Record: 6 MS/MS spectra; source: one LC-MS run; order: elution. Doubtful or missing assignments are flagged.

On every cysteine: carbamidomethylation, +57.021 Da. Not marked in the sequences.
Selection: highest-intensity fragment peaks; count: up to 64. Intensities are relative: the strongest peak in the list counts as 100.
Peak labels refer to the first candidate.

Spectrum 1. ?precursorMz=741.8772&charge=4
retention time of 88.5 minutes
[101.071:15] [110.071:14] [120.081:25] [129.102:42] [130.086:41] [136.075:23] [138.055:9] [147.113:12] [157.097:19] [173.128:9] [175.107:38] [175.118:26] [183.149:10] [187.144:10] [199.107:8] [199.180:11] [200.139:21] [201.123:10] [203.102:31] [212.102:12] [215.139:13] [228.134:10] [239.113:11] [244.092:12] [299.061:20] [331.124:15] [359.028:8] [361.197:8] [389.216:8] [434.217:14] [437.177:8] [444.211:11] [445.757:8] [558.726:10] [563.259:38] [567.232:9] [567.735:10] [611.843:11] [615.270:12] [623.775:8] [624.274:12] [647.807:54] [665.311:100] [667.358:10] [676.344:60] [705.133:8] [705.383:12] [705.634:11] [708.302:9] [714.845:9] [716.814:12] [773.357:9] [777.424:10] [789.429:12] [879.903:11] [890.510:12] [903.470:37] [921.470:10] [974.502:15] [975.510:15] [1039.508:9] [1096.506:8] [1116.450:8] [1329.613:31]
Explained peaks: 175.118 is y1+ | 1329.613 is y11+ | 665.311 is y11++ | 714.845 is y12++ | 879.903 is y15++ | 203.102 is b2+ | 175.107 is a2+ | 331.124 is int(SDQ) | 444.211 is int(ISDQ) | 101.071 is imm. Q | 110.071 is imm. H | 136.075 is imm. Y
Candidate sequences:
* TTPLQTHSIIISDQVPSDQDAHQYLR as its M+1 isotope (prob. 0.60)

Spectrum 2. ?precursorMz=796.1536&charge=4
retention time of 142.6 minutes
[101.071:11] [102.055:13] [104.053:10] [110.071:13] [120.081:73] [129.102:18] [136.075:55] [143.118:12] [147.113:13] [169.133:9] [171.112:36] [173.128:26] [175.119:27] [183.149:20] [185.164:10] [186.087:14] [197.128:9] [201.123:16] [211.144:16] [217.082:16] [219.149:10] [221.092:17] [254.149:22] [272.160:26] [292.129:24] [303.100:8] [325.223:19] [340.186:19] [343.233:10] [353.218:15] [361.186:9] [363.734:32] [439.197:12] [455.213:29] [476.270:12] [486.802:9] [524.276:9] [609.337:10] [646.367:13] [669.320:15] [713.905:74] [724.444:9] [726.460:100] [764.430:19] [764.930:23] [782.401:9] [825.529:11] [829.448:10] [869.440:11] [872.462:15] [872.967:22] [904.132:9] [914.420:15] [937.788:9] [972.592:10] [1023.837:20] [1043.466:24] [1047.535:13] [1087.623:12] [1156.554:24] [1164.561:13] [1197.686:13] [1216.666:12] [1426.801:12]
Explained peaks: 175.119 is y1+ | 726.460 is y6+ | 363.734 is y6++ | 825.529 is y7+ | 972.592 is y8+ | 486.802 is y8++ | 1087.623 is y9+ | 1216.666 is y10+ | 1426.801 is y12+ | 713.905 is y12++ | 476.270 is y12+++ | 764.430 is y13++ | 872.462 is y15++ | 937.788 is y24+++ | 171.112 is b2+ | 272.160 is b3+ | 254.149 is b3-H2O+ | 353.218 is b4-H2O+ | 143.118 is a2+ | 169.133 is int(VP-CO) | 173.128 is int(TV-CO) | 183.149 is int(PL-CO) | 197.128 is int(VP) | 201.123 is int(TV) | 211.144 is int(PL) | 217.082 is int(SE) | 340.186 is int(PLE) | 455.213 is int(PLED) | 101.071 is imm. Q | 102.055 is imm. E | 104.053 is imm. M | 110.071 is imm. H | 120.081 is imm. F | 136.075 is imm. Y | 764.930 is y13++ M+1 | 872.967 is y15++ M+1
Candidate sequences:
* IGTVSIFHMSDSYSETPLEDFVPQKVVR (prob. 0.90)
Modified residues: none | Calculated monoisotopic mass: 3180.5802 Da | Mass error: +1.6 ppm | Bonds covered: 12 of 27

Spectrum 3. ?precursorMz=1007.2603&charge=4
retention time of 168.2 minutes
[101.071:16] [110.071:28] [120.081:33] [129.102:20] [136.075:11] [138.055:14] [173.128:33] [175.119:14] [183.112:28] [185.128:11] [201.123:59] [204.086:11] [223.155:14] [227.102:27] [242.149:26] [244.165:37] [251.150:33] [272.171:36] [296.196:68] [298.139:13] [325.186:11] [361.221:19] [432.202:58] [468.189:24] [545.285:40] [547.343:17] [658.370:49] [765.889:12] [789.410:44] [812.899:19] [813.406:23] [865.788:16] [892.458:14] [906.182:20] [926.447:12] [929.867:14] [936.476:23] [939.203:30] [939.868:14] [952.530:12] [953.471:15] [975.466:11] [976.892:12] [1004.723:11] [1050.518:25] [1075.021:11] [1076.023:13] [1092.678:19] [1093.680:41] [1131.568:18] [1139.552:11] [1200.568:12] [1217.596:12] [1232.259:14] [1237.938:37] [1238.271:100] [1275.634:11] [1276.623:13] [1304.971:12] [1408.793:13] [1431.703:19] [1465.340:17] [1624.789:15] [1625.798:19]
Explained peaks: 175.119 is y1+ | 272.171 is y2+ | 432.202 is y3+ | 545.285 is y4+ | 658.370 is y5+ | 789.410 is y6+ | 936.476 is y7+ | 1050.518 is y8+ | 1237.938 is y32+++ | 1275.634 is y33+++ | 201.123 is b2+ | 183.112 is b2-H2O+ | 296.196 is b3-H2O+ | 173.128 is a2+ | 298.139 is int(PEA) | 101.071 is imm. Q | 110.071 is imm. H | 120.081 is imm. F | 1238.271 is y32+++ M+1
Candidate sequences:
* ISLPEAMQLLQDRDTGTVHLNELGNTQNFMLLCPR as its M+1 isotope (prob. 0.85)
Modified residues: only the fixed ones | Calculated monoisotopic mass: 4023.9969 Da | Bonds covered: 10 of 34

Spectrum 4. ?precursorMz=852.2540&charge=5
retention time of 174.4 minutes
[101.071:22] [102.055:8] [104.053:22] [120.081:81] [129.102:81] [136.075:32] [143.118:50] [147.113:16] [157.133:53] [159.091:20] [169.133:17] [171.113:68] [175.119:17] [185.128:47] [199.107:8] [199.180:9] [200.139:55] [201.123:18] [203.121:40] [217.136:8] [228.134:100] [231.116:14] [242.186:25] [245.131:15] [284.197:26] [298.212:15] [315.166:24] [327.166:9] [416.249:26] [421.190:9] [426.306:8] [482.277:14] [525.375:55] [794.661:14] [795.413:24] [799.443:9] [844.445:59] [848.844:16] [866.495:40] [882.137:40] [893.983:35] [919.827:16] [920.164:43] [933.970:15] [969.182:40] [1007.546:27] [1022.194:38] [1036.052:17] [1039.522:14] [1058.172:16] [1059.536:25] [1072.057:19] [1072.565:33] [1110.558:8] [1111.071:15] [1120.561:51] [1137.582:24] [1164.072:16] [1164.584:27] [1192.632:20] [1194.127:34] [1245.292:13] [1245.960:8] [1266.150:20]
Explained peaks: 175.119 is y1+ | 799.443 is y13++ | 1036.052 is y17++ | 795.413 is y20+++ | 1266.150 is y21++ | 844.445 is y21+++ | 882.137 is y22+++ | 919.827 is y23+++ | 1022.194 is y25+++ | 185.128 is b2+ | 298.212 is b3+ | 426.306 is b4+ | 525.375 is b5+ | 866.495 is b8+ | 482.277 is b9++ | 157.133 is a2+ | 327.166 is int(PTQ) | 421.190 is int(CFL) | 101.071 is imm. Q | 102.055 is imm. E | 120.081 is imm. F | 920.164 is y23+++ M+1
Candidate sequences:
* AILKVPEDPTQCFLLFANQTEKDIILREDLEELQAR as its M+1 isotope (prob. 0.90)
Modified residues: only the fixed ones | Calculated monoisotopic mass: 4255.2199 Da | Bonds covered: 14 of 35

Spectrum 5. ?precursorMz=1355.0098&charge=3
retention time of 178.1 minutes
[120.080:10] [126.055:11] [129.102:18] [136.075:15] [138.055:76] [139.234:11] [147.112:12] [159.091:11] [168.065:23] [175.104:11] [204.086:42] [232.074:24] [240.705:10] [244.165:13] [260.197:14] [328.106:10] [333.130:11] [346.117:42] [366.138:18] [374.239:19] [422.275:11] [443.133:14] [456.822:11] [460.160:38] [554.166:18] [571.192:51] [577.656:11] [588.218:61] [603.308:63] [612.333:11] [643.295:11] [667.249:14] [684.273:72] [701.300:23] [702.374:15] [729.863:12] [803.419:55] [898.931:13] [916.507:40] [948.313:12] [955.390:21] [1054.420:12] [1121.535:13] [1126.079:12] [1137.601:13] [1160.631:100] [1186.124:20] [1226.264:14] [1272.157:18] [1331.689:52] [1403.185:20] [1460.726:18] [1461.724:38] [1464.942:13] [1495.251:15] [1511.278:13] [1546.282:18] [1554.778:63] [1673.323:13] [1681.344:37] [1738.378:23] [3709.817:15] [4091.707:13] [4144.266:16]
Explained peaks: 147.112 is y1+ | 260.197 is y2+ | 374.239 is y3+ | 603.308 is y5+ | 702.374 is y6+ | 803.419 is y7+ | 916.507 is y8+ | 1160.631 is y10+ | 1331.689 is y12+ | 1460.726 is y13+ | 1495.251 is y26++ | 1681.344 is y30++ | 232.074 is b2+ | 346.117 is b3+ | 460.160 is b4+ | 588.218 is b5+ | 701.300 is b6+ | 129.102 is y1-H2O+ | 328.106 is b3-H2O+ | 443.133 is b4-NH3+ | 571.192 is b5-NH3+ | 684.273 is b6-NH3+ | 955.390 is b9-NH3+ | 120.080 is imm. F | 1461.724 is y13+ M+1
Candidate sequences:
* CANNQLGDVTALCQFPKLEELSLEGNPFLTVNDNLK as its M+1 isotope (prob. 0.90)
Modified residues: only the fixed ones | Calculated monoisotopic mass: 4060.9874 Da | Bonds covered: 16 of 35

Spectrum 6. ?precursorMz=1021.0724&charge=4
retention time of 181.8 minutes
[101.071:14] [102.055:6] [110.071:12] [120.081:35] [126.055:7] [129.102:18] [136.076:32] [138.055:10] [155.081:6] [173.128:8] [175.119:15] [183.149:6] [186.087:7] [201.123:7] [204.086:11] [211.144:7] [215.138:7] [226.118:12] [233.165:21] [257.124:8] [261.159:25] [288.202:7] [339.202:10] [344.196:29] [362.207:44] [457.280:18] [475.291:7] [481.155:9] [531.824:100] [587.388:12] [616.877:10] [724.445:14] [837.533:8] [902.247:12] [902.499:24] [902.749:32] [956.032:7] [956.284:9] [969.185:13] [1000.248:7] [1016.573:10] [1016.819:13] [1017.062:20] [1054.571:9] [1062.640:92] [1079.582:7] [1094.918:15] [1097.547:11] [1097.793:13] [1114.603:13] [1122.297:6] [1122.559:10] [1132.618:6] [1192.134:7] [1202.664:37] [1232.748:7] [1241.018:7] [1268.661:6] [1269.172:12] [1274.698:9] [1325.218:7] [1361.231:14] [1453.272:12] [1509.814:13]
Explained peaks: 175.119 is y1+ | 288.202 is y2+ | 587.388 is y5+ | 724.445 is y6+ | 837.533 is y7+ | 1062.640 is y9+ | 531.824 is y9++ | 1232.748 is y11+ | 616.877 is y11++ | 1094.918 is y31+++ | 1132.618 is y32+++ | 1202.664 is y34+++ | 261.159 is b2+ | 362.207 is b3+ | 475.291 is b4+ | 1114.603 is b20++ | 1268.661 is b24++ | 1325.218 is b25++ | 1453.272 is b28++ | 969.185 is b28+++ | 1509.814 is b29++ | 344.196 is b3-H2O+ | 457.280 is b4-H2O+ | 233.165 is a2+ | 155.081 is int(PG) | 173.128 is int(SL-CO) | 183.149 is int(LP-CO) | 186.087 is int(QG) | 201.123 is int(SL) | 211.144 is int(LP) | 215.138 is int(TL) | 226.118 is int(PQ) | 257.124 is int(AQG) | 339.202 is int(LPQ) | 101.071 is imm. Q | 102.055 is imm. E | 110.071 is imm. H | 120.081 is imm. F | 136.076 is imm. Y | 1269.172 is b24++ M+1
Candidate sequences:
* LFTLPLLHYLEVSGCGSLRAPGPGLAQGLPQLHSLVLR as its M+1 isotope (prob. 0.90)
Modified residues: only the fixed ones | Calculated monoisotopic mass: 4079.2506 Da | Bonds covered: 16 of 37

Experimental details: This sample is of Homo sapiens origin. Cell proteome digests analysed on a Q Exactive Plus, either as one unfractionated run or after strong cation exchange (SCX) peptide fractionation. enzyme=trypsin. Fragmentation used: HCD.